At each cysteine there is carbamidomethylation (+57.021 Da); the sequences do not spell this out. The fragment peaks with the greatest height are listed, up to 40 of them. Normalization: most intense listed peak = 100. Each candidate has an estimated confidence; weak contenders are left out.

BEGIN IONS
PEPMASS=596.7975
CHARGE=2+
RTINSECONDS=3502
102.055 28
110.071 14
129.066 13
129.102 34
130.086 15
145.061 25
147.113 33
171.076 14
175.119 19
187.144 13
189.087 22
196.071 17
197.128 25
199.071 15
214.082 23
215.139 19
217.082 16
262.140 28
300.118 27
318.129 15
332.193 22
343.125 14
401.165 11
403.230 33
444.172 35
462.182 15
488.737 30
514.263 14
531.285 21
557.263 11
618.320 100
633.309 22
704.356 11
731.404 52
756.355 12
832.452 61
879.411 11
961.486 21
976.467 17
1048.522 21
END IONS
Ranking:
* [Carbamyl]-TSETLSQAGQK	99%
Modifications: carbamylation on the N-terminus; Formula: C47H81N15O21; Calculated mass: 1191.5731 Da; Protein match: Tumor protein D52 (TPD52, P55327); Location: 139-149
What each peak is:
147.113,y1
332.193,y3
403.230,y4
531.285,y5
618.320,y6
731.404,y7
832.452,y8
961.486,y9
1048.522,y10
145.061,b1
462.182,b4
129.102,y1-18
130.086,y1-17
514.263,y5-17
214.082,b2-18
343.125,b3-18
444.172,b4-18
129.066,internal AG
187.144,internal TL-28
189.087,internal SE-28
197.128,internal TL-18
199.071,internal SE-18
215.139,internal TL
217.082,internal SE
300.118,internal SET-18
318.129,internal SET
102.055,imm. E

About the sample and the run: Sample: Homo sapiens. Sample conditions: material: cell line; strain: KURAMOCHI. Digestion: trypsin. Acquired with HCD fragmentation.